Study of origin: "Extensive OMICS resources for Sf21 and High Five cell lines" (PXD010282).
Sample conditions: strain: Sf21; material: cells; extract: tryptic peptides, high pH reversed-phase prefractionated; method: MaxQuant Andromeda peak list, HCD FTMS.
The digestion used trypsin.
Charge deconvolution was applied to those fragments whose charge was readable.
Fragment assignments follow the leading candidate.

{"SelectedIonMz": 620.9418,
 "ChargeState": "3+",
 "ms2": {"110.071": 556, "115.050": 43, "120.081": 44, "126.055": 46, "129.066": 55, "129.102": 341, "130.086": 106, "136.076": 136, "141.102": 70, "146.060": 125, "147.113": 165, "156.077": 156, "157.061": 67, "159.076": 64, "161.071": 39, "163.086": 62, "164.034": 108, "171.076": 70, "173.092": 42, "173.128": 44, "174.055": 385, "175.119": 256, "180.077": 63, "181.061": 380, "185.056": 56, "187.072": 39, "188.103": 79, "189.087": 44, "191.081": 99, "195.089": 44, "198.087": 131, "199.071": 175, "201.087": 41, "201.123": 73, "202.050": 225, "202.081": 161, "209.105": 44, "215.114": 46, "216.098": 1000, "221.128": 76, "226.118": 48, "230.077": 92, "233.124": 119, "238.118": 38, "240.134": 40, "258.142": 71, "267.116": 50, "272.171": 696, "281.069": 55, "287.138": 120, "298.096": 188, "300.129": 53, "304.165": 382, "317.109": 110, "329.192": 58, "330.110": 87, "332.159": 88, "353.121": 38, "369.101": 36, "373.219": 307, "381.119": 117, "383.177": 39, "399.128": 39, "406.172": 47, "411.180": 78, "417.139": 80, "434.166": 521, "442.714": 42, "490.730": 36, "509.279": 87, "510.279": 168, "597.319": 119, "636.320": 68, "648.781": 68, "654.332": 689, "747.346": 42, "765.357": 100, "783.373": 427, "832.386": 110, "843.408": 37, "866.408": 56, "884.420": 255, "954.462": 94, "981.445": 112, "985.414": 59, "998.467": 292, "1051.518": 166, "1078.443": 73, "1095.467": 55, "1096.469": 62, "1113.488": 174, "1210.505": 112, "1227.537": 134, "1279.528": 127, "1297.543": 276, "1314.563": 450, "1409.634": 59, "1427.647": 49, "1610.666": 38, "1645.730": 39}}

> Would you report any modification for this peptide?
Yes, this peptide has dioxidation on W3.

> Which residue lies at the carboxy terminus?
Arginine (R).

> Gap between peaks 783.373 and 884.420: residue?
Here the gap is 101.047, a match for threonine (T) with its residue mass of 101.048.

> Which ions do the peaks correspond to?
175.119 -> y1 | 272.171 -> y2 | 373.219 -> y3 | 510.279 -> y4 | 654.332 -> y6 | 783.373 -> y7 | 884.420 -> y8 | 442.714 -> y8 2+ | 998.467 -> y9 | 1113.488 -> y10 | 1227.537 -> y11 | 1314.563 -> y12 | 1427.647 -> y13 | 1645.730 -> y14 | 216.098 -> b2 | 434.166 -> b3 | 1078.443 -> b9 | 636.320 -> y6-H2O | 765.357 -> y7-H2O | 866.408 -> y8-H2O | 981.445 -> y9-NH3 | 490.730 -> y9-H2O 2+ | 1096.469 -> y10-NH3 | 1210.505 -> y11-NH3 | 1297.543 -> y12-NH3 | 648.781 -> y12-H2O 2+ | 1409.634 -> y13-H2O | 198.087 -> b2-H2O | 199.071 -> b2-NH3 | 417.139 -> b3-NH3 | 188.103 -> a2 | 406.172 -> a3 | 159.076 -> int. EG-CO | 173.128 -> int. IS-CO | 187.072 -> int. EG | 201.123 -> int. IS | 202.081 -> int. SN | 230.077 -> int. ND | 304.165 -> int. W[+31.9898]I-CO | 317.109 -> int. SND | 332.159 -> int. W[+31.9898]I | 110.071 -> imm(H)

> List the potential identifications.
SQW[+31.9898]ISNDNTEGSHTPR
Probability correct: 0.90

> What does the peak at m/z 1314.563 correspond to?
It is y12 at m/z 1314.563: the last 12 residues (SNDNTEGSHTPR), charge 1+.

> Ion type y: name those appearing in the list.
y1, y2, y3, y4, y6, y7, y8, y9, y10, y11, y12, y13 and y14.

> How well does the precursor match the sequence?
The computed m/z is 620.9418; the error is therefore +0.1 ppm.

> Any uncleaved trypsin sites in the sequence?
There are none.